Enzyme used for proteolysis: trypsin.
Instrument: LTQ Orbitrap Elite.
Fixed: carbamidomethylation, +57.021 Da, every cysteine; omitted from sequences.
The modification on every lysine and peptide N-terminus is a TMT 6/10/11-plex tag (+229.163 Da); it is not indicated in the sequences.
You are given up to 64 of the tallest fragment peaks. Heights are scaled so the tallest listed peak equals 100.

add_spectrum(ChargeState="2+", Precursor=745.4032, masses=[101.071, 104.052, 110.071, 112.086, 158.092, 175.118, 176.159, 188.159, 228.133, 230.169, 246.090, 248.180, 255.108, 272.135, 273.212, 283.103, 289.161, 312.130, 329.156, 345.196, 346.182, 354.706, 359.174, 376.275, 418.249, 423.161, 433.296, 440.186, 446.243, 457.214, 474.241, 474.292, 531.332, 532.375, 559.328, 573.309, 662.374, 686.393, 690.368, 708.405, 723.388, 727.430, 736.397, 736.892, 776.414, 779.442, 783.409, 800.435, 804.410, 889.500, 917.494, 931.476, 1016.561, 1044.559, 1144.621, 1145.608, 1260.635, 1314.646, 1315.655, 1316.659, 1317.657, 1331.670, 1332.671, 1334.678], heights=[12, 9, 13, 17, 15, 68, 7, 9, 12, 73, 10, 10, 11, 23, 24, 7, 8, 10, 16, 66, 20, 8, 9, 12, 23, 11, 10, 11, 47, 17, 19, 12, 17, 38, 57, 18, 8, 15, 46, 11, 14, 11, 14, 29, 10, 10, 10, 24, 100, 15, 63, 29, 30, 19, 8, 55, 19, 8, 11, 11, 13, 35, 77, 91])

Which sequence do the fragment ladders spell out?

For the precursor at m/z 745.4032 in charge state 2+, the neutral mass is 1488.792 Da.

y-ion ladder, read starting at the C-terminus, from H2O plus a proton (19.018):
y1 175.118: +156.100 = R
y2 289.161: +114.043 = N
y3 346.182: +57.021 = G
y4 474.241: +128.059 = Q
y5 573.309: +99.068 = V
y6 686.393: +113.084 = L/I
y7 800.435: +114.042 = N
y8 931.476: +131.041 = M
y9 1044.559: +113.083 = L/I
y10 1145.608: +101.049 = T
From the last y ion to the intact peptide (MH+): 344.19 = D with the terminal +229.16

We read the b series from the N-terminus, starting from a proton (1.007):
b1 345.196: +344.189 = D with the terminal +229.16
b2 446.243: +101.047 = T
b3 559.328: +113.085 = L/I
b4 690.368: +131.040 = M
b5 804.410: +114.042 = N
b6 917.494: +113.084 = L/I
b7 1016.561: +99.067 = V
b8 1144.621: +128.060 = Q
Step from the final b ion to the whole peptide (MH+ - H2O): 327.17 = a gap, left open

We match the spectrum to DTLMNLVQGNR, calculated mass 1488.792 Da. Caveat: nothing in these steps tells L from I.

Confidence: 0.99
Peak annotations: y1 = 175.118 | y2 = 289.161 | y3 = 346.182 | y4 = 474.241 | y5 = 573.309 | y6 = 686.393 | y7 = 800.435 | y8 = 931.476 | y9 = 1044.559 | y10 = 1145.608 | b1 = 345.196 | b2 = 446.243 | b3 = 559.328 | b4 = 690.368 | b5 = 804.410 | b6 = 917.494 | b7 = 1016.561 | b8 = 1144.621 | y1-NH3 = 158.092 | y2-NH3 = 272.135 | y3-NH3 = 329.156 | y4-NH3 = 457.214 | y7-NH3 = 783.409 | a2 = 418.249 | a3 = 531.332 | a4 = 662.374 | a5 = 776.414 | a6 = 889.500 | precursor-H2O²⁺ = 736.397 | precursor-NH3²⁺ = 736.892 | NL internal = 228.133 | MN internal = 246.090 | LMN internal = 359.174 | Imm-Q = 101.071 | Imm-M = 104.052 | Imm-R-NH3 = 112.086 | intact tag = 230.169